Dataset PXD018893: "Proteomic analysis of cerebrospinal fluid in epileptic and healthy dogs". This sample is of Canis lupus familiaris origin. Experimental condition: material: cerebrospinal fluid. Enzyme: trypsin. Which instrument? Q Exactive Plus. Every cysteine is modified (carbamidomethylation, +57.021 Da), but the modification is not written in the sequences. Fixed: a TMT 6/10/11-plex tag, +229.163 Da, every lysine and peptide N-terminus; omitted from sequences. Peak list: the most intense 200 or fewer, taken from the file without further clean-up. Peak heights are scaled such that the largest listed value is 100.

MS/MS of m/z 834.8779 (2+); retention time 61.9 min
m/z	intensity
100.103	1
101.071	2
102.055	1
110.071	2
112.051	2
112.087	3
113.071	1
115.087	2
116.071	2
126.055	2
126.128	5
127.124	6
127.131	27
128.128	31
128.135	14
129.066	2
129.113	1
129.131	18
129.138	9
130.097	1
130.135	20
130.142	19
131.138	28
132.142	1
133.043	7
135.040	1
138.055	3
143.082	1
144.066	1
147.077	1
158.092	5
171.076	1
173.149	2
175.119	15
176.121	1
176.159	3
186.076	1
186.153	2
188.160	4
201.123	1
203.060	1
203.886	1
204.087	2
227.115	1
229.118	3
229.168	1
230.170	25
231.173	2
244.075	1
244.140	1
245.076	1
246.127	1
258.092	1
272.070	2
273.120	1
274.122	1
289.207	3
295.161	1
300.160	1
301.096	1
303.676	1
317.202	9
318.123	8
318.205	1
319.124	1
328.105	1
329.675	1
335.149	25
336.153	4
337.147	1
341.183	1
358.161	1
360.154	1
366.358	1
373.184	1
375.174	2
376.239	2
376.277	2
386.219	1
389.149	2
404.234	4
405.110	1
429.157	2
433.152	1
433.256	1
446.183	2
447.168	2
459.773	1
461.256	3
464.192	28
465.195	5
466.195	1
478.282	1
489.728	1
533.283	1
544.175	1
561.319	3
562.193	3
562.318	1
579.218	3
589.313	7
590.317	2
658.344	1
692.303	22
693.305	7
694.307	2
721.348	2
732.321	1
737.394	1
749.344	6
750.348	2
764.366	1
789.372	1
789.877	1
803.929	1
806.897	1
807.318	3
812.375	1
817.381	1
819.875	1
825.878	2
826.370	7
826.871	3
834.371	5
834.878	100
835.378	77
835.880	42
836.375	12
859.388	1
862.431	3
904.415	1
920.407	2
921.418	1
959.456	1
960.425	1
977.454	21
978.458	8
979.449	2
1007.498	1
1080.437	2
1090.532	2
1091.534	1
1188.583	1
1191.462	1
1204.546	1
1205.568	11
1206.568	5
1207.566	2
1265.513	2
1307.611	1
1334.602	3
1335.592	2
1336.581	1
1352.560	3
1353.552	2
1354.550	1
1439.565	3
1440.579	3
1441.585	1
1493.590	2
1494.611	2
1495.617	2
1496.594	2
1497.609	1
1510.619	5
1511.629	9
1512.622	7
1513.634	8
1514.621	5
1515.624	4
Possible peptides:
1) SSGQCLDIDECR, probability 0.99
Modified residues: only the fixed ones
Formula: C62[13C]4H110N19[15N]O26S2
Calculated mass: 1667.7446 Da
Matched intensity: 83%
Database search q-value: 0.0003
Organism: Canis lupus
Observed mass: 1667.741 Da
Order not fixed by the main ion series: none
Interpreted peaks: 175.119 is y_1, 335.149 is y_2, 464.192 is y_3, 579.218 is y_4, 692.303 is y_5, 807.318 is y_6, 920.407 is y_7, 1080.437 is y_8, 1265.513 is y_10, 1352.560 is y_11, 317.202 is b_1, 404.234 is b_2, 461.256 is b_3, 589.313 is b_4, 749.344 is b_5, 862.431 is b_6, 977.454 is b_7, 1090.532 is b_8, 1205.568 is b_9, 1334.602 is b_10, 158.092 is y_1-NH3, 318.123 is y_2-NH3, 446.183 is y_3-H2O, 447.168 is y_3-NH3, 562.193 is y_4-NH3, 1191.462 is y_9-NH3, 386.219 is b_2-H2O, 732.321 is b_5-NH3, 959.456 is b_7-H2O, 960.425 is b_7-NH3, 289.207 is a_1, 376.239 is a_2, 433.256 is a_3, 561.319 is a_4, 721.348 is a_5, 825.878 is p-H2O^2, 826.370 is p-NH3^2, 834.878 is p^2, 201.123 is internal LD-CO, 229.118 is internal LD, 245.076 is internal DE, 246.127 is internal CL-CO, 273.120 is internal SGQ, 274.122 is internal CL, 358.161 is internal IDE, 389.149 is internal CLD, 405.110 is internal DEC, 433.152 is internal SGQC, 101.071 is imm(Q), 102.055 is imm(E), 112.087 is imm(R-NH3), 129.113 is imm(R), 133.043 is imm(C(cam)), 230.170 is tag ion, 126.128 is tag reporter, 127.124 is tag reporter, 127.131 is tag reporter, 128.128 is tag reporter, 128.135 is tag reporter, 129.131 is tag reporter, 129.138 is tag reporter, 130.135 is tag reporter, 130.142 is tag reporter, 131.138 is tag reporter, 132.142 is tag reporter M+1, 176.121 is y_1 M+1, 231.173 is tag ion M+1, 318.205 is b_1 M+1, 319.124 is y_2-NH3 M+1, 336.153 is y_2 M+1, 465.195 is y_3 M+1, 466.195 is y_3 M+2, 562.318 is a_4 M+1, 590.317 is b_4 M+1, 693.305 is y_5 M+1, 694.307 is y_5 M+2, 750.348 is b_5 M+1, 826.871 is p-NH3^2 M+1, 835.378 is p^2 M+1, 835.880 is p^2 M+2, 836.375 is p^2 M+3, 921.418 is y_7 M+1, 978.458 is b_7 M+1, 1091.534 is b_8 M+1, 1206.568 is b_9 M+1, 1207.566 is b_9 M+2